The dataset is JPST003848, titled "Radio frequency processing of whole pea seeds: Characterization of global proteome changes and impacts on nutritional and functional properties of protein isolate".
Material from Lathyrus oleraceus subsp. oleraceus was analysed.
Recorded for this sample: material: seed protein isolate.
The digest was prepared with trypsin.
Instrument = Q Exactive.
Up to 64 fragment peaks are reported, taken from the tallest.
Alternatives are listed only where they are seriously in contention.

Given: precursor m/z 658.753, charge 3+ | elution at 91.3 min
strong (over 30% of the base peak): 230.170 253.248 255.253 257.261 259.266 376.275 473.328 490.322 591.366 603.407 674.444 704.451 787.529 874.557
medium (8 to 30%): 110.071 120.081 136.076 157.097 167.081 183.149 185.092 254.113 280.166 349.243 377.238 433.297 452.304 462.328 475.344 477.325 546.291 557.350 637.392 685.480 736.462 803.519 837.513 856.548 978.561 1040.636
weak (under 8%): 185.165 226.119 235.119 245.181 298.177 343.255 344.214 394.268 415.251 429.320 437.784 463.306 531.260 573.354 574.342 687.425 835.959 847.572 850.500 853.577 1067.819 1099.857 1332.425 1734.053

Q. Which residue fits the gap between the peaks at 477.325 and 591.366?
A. A gap of 114.041 fits asparagine (N), residue mass 114.043.

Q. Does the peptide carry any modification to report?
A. Yes. The peptide carries the following: a TMT 6/10/11-plex tag on the N-terminus and a TMT 6/10/11-plex tag on K14.

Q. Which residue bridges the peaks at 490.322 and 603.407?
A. A gap of 113.085 fits leucine or isoleucine (L/I), residue mass 113.084.

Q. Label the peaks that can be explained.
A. y1 376.28, y2 477.33, y3 591.37, y4 704.45, y5 803.52, b1 377.24, b2 490.32, b3 603.41, b4 674.44, b5 787.53, b6 874.56, y3-H2O 573.35, y3-NH3 574.34, y4-NH3 687.43, y4-NH3^2 344.21, b6-H2O 856.55, b8-H2O 1040.64, a1 349.24, a2 462.33, int. SP-CO 157.10, int. SP-H2O 167.08, int. SP 185.09, int. LSP-H2O 280.17, int. LSP 298.18, imm(F) 120.08, cleaved tag 230.17

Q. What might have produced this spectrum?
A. (+229.16)-FLLALSPSLVLNTK(+229.16)
Probability: 0.99
Not ruled out: nothing close

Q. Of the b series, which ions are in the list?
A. b1, b2, b3, b4, b5 and b6.

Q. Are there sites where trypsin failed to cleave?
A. None present.